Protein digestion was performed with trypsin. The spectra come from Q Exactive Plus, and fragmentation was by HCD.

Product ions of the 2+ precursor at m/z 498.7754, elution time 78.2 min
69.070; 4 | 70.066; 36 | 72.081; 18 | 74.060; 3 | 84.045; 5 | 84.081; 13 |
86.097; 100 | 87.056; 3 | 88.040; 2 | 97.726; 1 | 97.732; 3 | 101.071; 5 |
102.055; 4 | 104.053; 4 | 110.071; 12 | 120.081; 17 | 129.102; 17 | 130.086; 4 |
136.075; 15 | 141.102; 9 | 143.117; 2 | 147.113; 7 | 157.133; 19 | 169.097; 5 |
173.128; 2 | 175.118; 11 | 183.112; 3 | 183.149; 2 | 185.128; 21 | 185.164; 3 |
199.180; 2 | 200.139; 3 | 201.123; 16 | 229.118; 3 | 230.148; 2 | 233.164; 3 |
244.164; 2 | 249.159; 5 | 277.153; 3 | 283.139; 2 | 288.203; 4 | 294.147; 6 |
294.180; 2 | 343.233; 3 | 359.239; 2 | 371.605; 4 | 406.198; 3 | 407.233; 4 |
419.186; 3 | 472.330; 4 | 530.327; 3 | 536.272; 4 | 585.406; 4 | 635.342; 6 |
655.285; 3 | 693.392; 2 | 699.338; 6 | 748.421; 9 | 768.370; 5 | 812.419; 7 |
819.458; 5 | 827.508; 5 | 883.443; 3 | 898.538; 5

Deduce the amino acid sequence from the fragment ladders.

The precursor at m/z 498.7754, charge 2+, has a neutral mass of 995.536 Da.

y fragments, read from the C-terminus, starting with one water and one proton (19.018):
y1 147.113: +128.095 = K
y2 294.147: +147.034 = M(+15.99)
y3 407.233: +113.086 = L/I
y4 536.272: +129.039 = E
y5 699.338: +163.066 = Y
y6 812.419: +113.081 = L/I
End of the y ladder to MH+: 184.12 = maybe A + L/I; order not shown

So far the sequence reads <184.12>LYELM[+15.9949]K, with masses in place of the unread parts. Any L could be I.

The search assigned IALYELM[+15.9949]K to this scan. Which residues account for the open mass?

184.12: IA, 184.121 by calculation
The peptide's calculated mass is 995.536 Da.

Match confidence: firm, 99%
Peak assignments: 84.045 = imm(E-H2O), 84.081 = imm(K-NH3), 86.097 = imm(L/I), 102.055 = imm(E), 104.053 = imm(M), 129.102 = y1-H2O, 130.086 = y1-NH3, 136.075 = imm(Y), 147.113 = y1, 157.133 = a2, 185.128 = b2, 230.148 = y2-CH4SO, 249.159 = int. LY-CO, 277.153 = int. LY, 294.147 = y2, 343.233 = y3-CH4SO, 406.198 = int. LYE, 407.233 = y3, 536.272 = y4, 635.342 = y5-CH4SO, 699.338 = y5, 748.421 = y6-CH4SO, 812.419 = y6, 819.458 = y7-CH4SO